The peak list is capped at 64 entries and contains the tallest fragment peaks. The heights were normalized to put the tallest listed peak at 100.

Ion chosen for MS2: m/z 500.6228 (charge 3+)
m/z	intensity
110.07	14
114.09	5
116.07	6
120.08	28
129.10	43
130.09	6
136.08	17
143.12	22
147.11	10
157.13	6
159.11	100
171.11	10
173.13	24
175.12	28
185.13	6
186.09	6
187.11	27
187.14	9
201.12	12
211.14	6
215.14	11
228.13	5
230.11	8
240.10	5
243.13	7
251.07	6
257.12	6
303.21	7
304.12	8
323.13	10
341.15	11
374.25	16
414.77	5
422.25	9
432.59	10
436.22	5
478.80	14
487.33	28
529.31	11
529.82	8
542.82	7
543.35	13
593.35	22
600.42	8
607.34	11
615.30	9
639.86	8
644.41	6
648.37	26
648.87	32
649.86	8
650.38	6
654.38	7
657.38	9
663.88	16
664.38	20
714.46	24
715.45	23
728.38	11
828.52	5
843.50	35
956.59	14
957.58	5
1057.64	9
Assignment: SVQGATLENILAKR, 0.99
Molecular formula: C64H114N20O21; Theoretical neutral mass: 1498.8467 Da; Error: -0.1 ppm; Cleavages seen: 11 of 13; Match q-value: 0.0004; Stretches of unproven order: S1-V2, G4-A5
Peaks accounted for:
* 159.11 = a2
* 843.50 = y7
* 648.87 = y12-NH3++
* 175.12 = y1
* 487.33 = y4
* 187.11 = b2
* 648.37 = y12-H2O++
* 714.46 = y6
* 593.35 = y11++
* 374.25 = y3
* 478.80 = y8++
* 956.59 = y8
* 215.14 = TL internal
* 1057.64 = y9
* 187.14 = TL-CO internal
* 657.38 = y12++
* 422.25 = y7++
* 600.42 = y5
* 230.11 = GAT internal
* 303.21 = y2
* 243.13 = LE internal
* 186.09 = QG internal
* 185.13 = LA internal
* 157.13 = LA-CO internal
* 257.12 = QGA internal
* 228.13 = VQ internal

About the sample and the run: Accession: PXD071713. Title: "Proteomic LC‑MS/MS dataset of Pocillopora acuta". The sample was prepared from Pocillopora acuta. Sample details: material: whole larvae (pool of 10); time: planula larva. Digested with trypsin. Setup: Q Exactive HF, HCD.